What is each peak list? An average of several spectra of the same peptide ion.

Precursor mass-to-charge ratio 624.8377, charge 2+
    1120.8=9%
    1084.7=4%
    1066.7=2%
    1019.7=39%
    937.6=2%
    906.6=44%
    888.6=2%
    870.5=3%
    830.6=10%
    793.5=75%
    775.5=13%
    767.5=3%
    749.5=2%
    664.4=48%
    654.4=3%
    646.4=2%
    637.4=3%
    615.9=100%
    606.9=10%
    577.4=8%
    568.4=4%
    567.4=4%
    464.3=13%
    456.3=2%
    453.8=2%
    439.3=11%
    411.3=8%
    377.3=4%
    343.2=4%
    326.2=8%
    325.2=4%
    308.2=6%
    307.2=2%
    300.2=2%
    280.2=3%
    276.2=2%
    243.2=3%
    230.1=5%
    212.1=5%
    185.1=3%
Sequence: QTLLESLSTEK
Assignment confidence: almost certain, 99%
PTMs: none
Formula: C53H93N13O21
Monoisotopic mass: 1247.6609 Da
Backbone bonds with an ion: 9 of 10
Protein match: Golgin subfamily A member 5 (Golga5, Q3ZU82)
Protein positions: 599-609
Residues the ladder does not order: E10-K11
Ions assigned:
    1120.8=9% y10
    1084.7=4% b10-H2O
    1066.7=2% none
    1019.7=39% y9
    937.6=2% none
    906.6=44% y8
    888.6=2% y8-H2O
    870.5=3% none
    830.6=10% none
    793.5=75% y7
    775.5=13% y7-H2O
    767.5=3% b7-H2O
    749.5=2% none
    664.4=48% y6
    654.4=3% b6-H2O
    646.4=2% y6-H2O
    637.4=3% none
    615.9=100% p-H2O++
    606.9=10% none
    577.4=8% y5
    568.4=4% b5-NH3
    567.4=4% b5-H2O
    464.3=13% y4
    456.3=2% b4
    453.8=2% y8++
    439.3=11% b4-NH3
    411.3=8% none
    377.3=4% y3
    343.2=4% b3
    326.2=8% b3-NH3
    325.2=4% b3-H2O
    308.2=6% none
    307.2=2% none
    300.2=2% none
    280.2=3% y5-H2O++
    276.2=2% y2
    243.2=3% none
    230.1=5% b2
    212.1=5% b2-H2O
    185.1=3% none

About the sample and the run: In terms of species, the sample is from Rattus norvegicus. The experiment used CID for fragmentation. MS2 resolution: low (0.5 m/z tolerance).